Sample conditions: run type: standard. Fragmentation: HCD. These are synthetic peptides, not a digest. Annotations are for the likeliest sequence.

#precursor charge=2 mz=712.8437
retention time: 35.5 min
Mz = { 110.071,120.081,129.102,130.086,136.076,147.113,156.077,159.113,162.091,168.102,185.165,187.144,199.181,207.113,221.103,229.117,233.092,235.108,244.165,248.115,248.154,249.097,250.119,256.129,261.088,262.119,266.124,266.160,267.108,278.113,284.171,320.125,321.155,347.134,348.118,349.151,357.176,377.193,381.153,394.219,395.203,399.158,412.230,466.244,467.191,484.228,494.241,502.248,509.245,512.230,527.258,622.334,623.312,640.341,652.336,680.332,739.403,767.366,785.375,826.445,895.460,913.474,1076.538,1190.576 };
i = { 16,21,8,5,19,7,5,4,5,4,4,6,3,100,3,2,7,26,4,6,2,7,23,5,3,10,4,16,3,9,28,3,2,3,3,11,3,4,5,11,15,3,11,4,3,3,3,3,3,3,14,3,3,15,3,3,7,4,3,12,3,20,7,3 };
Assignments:
147.113,y1 +K
284.171,y2 +H
412.230,y3 +Q
527.258,y4 +D
640.341,y5 +L
739.403,y6 +V
826.445,y7 +S
913.474,y8 +S
1076.538,y9 +Y
1190.576,y10 +N
235.108,b2 +SF
349.151,b3 +N
129.102,y1-H2O
130.086,y1-NH3
266.160,y2-H2O
394.219,y3-H2O
395.203,y3-NH3
509.245,y4-H2O
622.334,y5-H2O
623.312,y5-NH3
895.460,y8-H2O
207.113,a2
321.155,a3
229.117,int. LD
250.119,int. NY-CO
262.119,int. FN
266.124,int. QH
278.113,int. NY
357.176,int. LDQ
381.153,int. DQH
110.071,imm. H
120.081,imm. F
136.076,imm. Y
Top hit: SFNYSSVLDQHK [very high, 99%]
Modified residues: none | Chemical formula: C63H93N17O21 | Theoretical neutral mass: 1423.6732 Da | Explained intensity: 79% | Residues the ladder does not order: S1-F2